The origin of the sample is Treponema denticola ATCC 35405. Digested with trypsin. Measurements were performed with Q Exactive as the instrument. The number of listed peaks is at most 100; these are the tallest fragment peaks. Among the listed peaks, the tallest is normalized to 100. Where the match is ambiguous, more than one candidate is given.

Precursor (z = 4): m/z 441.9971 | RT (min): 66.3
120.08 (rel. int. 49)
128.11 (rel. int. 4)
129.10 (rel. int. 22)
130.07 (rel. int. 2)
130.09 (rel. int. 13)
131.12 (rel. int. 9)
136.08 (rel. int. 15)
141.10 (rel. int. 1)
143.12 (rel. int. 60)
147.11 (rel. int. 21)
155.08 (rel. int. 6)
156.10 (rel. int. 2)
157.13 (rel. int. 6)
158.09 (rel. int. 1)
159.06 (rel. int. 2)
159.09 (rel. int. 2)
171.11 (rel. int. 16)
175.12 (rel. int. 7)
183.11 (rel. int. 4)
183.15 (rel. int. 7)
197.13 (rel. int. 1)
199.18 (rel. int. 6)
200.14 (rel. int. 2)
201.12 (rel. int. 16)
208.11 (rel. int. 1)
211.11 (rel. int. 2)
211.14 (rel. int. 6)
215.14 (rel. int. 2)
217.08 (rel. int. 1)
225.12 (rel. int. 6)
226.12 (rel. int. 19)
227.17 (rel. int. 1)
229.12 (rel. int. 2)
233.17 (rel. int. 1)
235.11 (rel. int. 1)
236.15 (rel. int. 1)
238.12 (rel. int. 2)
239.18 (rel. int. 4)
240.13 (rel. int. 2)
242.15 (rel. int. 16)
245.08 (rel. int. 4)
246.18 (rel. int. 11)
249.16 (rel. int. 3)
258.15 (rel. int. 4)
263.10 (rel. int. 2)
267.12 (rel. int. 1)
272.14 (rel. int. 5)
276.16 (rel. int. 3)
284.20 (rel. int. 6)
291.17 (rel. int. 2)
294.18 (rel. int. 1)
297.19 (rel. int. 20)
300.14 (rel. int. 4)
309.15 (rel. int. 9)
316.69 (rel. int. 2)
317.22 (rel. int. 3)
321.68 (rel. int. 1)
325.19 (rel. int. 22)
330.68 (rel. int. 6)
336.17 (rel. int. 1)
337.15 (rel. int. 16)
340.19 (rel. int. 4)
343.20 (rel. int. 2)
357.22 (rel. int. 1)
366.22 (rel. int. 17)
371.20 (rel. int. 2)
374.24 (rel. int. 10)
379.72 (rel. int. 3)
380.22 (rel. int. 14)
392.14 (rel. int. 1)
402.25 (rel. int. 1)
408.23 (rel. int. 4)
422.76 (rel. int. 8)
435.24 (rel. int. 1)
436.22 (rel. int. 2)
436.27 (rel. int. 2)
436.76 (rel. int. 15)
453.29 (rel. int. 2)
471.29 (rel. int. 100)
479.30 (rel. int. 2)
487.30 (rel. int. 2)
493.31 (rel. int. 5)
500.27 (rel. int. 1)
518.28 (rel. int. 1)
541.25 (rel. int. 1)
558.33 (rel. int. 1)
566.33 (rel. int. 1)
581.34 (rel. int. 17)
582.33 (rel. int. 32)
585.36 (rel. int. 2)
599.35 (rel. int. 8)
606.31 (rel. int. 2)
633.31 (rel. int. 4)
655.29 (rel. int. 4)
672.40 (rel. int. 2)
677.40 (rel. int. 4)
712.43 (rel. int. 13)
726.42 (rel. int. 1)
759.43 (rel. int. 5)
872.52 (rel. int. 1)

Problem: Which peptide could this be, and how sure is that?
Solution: RRPYSVILFDEIEK
Reliability: 0.99

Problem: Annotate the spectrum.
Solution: 147.11 -> y1; 276.16 -> y2; 518.28 -> y4; 633.31 -> y5; 330.68 -> b5(2+); 759.43 -> b6; 380.22 -> b6(2+); 872.52 -> b7; 436.76 -> b7(2+); 493.31 -> b8(2+); 129.10 -> y1-H2O; 130.09 -> y1-NH3; 258.15 -> y2-H2O; 130.07 -> y2-NH3(2+); 500.27 -> y4-H2O; 321.68 -> b5-H2O(2+); 558.33 -> b9-NH3(2+); 392.14 -> int FDE; 120.08 -> immonium F; 136.08 -> immonium Y

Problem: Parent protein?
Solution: Chaperone protein ClpB (clpB, Q73K92), residues 672 to 685.

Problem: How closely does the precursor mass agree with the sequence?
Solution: The theoretical m/z is 441.9965, which gives an error of +1.3 ppm.